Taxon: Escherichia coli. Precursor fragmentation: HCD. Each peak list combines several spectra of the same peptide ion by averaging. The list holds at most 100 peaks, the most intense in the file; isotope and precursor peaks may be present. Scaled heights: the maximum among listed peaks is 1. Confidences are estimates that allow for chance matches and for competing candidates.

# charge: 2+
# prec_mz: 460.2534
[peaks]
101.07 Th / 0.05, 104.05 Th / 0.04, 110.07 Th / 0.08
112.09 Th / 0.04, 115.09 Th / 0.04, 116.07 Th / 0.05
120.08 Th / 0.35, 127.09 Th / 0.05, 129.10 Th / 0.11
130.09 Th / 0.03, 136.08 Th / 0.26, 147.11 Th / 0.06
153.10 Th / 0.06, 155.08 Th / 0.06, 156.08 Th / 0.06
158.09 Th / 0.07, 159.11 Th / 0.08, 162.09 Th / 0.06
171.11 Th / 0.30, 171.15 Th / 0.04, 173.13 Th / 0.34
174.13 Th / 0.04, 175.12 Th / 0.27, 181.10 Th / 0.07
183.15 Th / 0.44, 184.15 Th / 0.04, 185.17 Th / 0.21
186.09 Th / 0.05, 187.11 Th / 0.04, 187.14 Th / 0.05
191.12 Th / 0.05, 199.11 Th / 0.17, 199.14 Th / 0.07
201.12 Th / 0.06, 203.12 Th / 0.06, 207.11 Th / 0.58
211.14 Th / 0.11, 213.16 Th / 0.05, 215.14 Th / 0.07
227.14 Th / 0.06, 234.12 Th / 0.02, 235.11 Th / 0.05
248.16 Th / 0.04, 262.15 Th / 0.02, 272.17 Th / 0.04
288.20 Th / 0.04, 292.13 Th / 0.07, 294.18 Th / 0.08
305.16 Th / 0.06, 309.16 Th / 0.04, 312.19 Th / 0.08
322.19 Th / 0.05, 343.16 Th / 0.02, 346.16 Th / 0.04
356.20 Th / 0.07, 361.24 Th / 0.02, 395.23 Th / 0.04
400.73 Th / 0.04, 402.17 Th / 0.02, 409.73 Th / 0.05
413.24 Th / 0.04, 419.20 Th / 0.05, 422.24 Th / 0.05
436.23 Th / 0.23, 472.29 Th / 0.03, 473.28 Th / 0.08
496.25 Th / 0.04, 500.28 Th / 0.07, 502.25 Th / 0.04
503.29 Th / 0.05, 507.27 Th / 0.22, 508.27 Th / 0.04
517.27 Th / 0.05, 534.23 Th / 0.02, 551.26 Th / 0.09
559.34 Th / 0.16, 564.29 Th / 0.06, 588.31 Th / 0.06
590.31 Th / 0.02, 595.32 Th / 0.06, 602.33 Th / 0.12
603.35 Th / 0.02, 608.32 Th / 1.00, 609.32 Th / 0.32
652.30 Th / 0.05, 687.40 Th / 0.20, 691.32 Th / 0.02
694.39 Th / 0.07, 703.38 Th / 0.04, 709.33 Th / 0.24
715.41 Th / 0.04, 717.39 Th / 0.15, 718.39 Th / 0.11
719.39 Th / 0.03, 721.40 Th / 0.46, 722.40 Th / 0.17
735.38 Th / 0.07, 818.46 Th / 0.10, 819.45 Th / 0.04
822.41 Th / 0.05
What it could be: {"TPITANFR": "near certain, 99%"}
Mods: none
Elemental formula: C41H66N12O12
Theoretical neutral mass: 918.4923 Da
Bonds covered: 7 of 7
Protein: DNA-directed RNA polymerase subunit beta' (rpoC, P0A8T7)
Taxon: Escherichia coli
Fragment matches: 175.12: y1, 322.19: y2, 436.23: y3, 507.27: y4, 608.32: y5, 721.40: y6, 818.46: y7, 409.73: y7 2+, 199.11: b2, 312.19: b3, 413.24: b4, 158.09: y1-NH3, 305.16: y2-NH3, 419.20: y3-NH3, 590.31: y5-H2O, 400.73: y7-H2O 2+, 181.10: b2-H2O, 294.18: b3-H2O, 395.23: b4-H2O, 171.11: a2, 112.09: immonium R-NH3, 120.08: immonium F, 508.27: y4 isotope, 609.32: y5 isotope, 722.40: y6 isotope, 819.45: y7 isotope